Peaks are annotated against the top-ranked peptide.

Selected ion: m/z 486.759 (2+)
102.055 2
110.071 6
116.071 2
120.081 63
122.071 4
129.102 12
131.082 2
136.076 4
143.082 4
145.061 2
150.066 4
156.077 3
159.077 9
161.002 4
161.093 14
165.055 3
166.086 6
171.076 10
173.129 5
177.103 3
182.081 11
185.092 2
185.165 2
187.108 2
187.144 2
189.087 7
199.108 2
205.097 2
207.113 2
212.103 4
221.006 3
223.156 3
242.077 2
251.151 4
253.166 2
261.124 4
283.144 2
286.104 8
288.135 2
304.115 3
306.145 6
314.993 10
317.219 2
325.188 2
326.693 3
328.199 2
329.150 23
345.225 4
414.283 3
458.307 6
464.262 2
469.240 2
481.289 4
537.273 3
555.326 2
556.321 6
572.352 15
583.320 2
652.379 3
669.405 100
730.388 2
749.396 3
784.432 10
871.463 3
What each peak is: 345.225: y3 +RGL, 458.307: y4 +I, 572.352: y5 +N, 669.405: y6 +P, 784.432: y7 +D, 871.463: y8 +S, 189.087: b2 +TS, 304.115: b3 +D, 328.199: y3-NH3, 555.326: y5-NH3, 652.379: y6-NH3, 326.693: y6-NH3++, 171.076: b2-H2O, 286.104: b3-H2O, 161.093: a2, 212.103: internal PN, 325.188: internal PNI, 481.289: internal PNIR
Sequence: TSDPNIRGL (99%)
Modifications: none; Elemental formula: C40H69N13O15; Calculated monoisotopic mass: 971.5036 Da; Bond coverage: 6 of 8; Source protein: Fanconi anemia group I protein (CELE_D2030.3, P90790); Position in protein: 116-124; Protein's organism: Caenorhabditis elegans; Observed mass: 971.503 Da; Cleavage: one end was not made by the enzyme

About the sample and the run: Biological source: Caenorhabditis elegans. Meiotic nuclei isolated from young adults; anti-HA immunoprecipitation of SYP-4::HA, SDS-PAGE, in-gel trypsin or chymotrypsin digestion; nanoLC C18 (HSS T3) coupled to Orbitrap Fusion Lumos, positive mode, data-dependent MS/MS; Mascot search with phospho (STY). Sample conditions: strain: syp-4::ha(ie29); gfp::cosa-1(meIs8); genotype: HA-tagged SYP-4, GFP-tagged COSA-1; material: meiotic nuclei from germline; time: young adult (48 hours after L1); medium: peptone-enriched nematode growth medium with E. coli OP50; treatment: bait: anti-HA antibody (SYP-4::HA); extract: anti-HA immunoprecipitation, in-gel digestion. Digestion was done with chymotrypsin.